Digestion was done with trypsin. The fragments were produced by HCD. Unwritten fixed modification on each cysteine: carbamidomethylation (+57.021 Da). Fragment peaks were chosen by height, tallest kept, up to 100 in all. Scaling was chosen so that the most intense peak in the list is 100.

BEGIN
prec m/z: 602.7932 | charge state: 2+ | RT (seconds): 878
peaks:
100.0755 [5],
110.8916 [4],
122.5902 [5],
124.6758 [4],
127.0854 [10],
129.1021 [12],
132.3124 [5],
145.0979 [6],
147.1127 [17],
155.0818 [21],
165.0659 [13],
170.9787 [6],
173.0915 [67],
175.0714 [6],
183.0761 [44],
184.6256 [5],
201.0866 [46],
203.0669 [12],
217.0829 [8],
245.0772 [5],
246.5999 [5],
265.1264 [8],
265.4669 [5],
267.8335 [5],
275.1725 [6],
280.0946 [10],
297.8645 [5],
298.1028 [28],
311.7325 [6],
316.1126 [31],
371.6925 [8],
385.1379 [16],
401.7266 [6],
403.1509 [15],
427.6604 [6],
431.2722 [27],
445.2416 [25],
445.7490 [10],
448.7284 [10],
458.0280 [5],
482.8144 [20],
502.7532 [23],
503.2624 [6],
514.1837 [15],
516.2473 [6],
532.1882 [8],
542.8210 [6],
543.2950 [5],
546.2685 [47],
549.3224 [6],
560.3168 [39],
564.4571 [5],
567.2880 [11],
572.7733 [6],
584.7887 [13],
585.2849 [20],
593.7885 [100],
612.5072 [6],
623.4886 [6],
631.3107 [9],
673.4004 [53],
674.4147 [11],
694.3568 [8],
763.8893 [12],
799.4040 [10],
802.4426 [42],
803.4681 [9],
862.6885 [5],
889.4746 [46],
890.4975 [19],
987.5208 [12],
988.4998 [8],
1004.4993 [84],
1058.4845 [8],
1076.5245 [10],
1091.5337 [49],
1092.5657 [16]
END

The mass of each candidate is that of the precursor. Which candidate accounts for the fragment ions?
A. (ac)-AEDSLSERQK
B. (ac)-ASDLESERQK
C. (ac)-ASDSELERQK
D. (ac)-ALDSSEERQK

Answer: C ((ac)-ASDSELERQK). For the b and y ions, the match counts are 7 for A, 13 for B, 18 for C and 7 for D.

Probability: 99%
Fragment ions: prec-H2O(2+) 593.7885 | y8 1004.4993 | a2 173.0915 | y5 673.4004 | y9 1091.5337 | y9(2+) 546.2685 | y7 889.4746 | b2 201.0866 | b2-H2O 183.0761 | y6 802.4426 | y4 560.3168 | b3 316.1126 | b3-H2O 298.1028 | y3 431.2722 | y7(2+) 445.2416 | y8(2+) 502.7532 | y1 147.1127 | b4-H2O 385.1379 | b5-H2O 514.1837 | b4 403.1509 | internal SD 203.0669 | y1-H2O 129.1021 | internal SE 217.0829 | b9 1058.4845 | b5 532.1882 | internal SD-CO 175.0714 | y2 275.1725 | y6(2+) 401.7266 | y4-NH3 543.2950